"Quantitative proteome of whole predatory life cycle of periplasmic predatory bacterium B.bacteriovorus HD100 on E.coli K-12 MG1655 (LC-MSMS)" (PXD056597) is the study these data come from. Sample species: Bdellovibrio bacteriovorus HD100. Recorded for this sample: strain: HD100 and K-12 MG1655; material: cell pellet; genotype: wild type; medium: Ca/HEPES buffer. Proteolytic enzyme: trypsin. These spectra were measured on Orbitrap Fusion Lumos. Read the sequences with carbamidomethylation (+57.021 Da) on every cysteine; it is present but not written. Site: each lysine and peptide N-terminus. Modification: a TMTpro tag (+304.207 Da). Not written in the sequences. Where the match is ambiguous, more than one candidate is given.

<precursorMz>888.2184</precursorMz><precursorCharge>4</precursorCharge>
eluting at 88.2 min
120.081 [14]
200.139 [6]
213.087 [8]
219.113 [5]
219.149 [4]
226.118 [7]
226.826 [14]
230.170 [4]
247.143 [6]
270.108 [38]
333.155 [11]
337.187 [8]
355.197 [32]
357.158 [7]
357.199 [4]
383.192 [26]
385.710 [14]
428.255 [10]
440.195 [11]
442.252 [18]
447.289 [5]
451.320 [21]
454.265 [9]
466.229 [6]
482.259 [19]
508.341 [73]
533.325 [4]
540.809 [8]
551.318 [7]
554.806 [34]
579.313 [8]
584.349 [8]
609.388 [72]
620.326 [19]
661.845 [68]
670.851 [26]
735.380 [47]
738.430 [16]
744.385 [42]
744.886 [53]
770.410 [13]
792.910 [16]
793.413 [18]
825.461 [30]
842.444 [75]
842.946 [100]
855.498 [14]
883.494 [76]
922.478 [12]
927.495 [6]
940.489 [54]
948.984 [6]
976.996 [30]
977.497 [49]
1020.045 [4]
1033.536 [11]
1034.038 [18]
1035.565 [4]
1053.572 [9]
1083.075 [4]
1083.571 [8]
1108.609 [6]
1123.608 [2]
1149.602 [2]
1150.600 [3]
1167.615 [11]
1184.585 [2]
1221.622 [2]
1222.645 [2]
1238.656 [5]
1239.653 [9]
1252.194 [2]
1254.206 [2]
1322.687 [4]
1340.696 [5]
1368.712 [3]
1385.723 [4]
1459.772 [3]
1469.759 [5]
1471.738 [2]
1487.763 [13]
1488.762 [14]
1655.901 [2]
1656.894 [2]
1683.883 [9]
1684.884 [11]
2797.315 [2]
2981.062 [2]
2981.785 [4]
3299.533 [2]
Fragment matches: y1+ (451.320), y2+ (508.341), y3+ (609.388), y4+ (738.430), y5+ (825.461), y6+ (940.489), y7+ (1053.572), y8+ (1167.615), y9+ (1238.656), y10+ (1385.723), y20++ (1221.622), b2+ (447.289), b3+ (584.349), b4++ (357.199), b5+ (770.410), b5++ (385.710), b6+ (883.494), b6++ (442.252), b8+ (1108.609), b8++ (554.806), b9+ (1239.653), b9++ (620.326), b10+ (1340.696), b10++ (670.851), b11+ (1487.763), b11++ (744.385), b12++ (792.910), b13+ (1683.883), b13++ (842.444), b16++ (976.996), b17++ (1033.536), b18++ (1083.075), y6-H2O+ (922.478), y7-H2O+ (1035.565), y8-H2O+ (1149.602), y8-NH3+ (1150.600), b10-H2O+ (1322.687), b10-H2O++ (661.845), b11-H2O+ (1469.759), b11-H2O++ (735.380), a6+ (855.498), a11+ (1459.772), internal PD (213.087), internal FA (219.113), internal VF-CO (219.149), internal PQ (226.118), internal VF (247.143), internal PDG (270.108), internal FAN (333.155), internal PQM (357.158), internal PDGI (383.192), internal PVPDG (466.229), internal PDGIV (482.259), internal PVPDGI (579.313), immonium F (120.081), b11++ M+1 (744.886), b12++ M+1 (793.413), b13++ M+1 (842.946), b16++ M+1 (977.497), b17++ M+1 (1034.038), b18++ M+1 (1083.571), b11+ M+1 (1488.762), b13+ M+1 (1684.884)
ID: AAHEGLPQMTFPVPDGIVFANIDSETGK
Chance of being right: 0.99
Other possibilities: none in contention
PTMs: only the fixed ones | Formula: C147[13C]14H251N35[15N]4O48S | Calculated monoisotopic mass: 3548.8471 Da | Explained intensity: 89% | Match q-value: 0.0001 | Protein: Penicillin-binding protein 1A (mrcA, Q6MRC8) | Protein positions: 831-858 | Species: Bdellovibrio bacteriovorus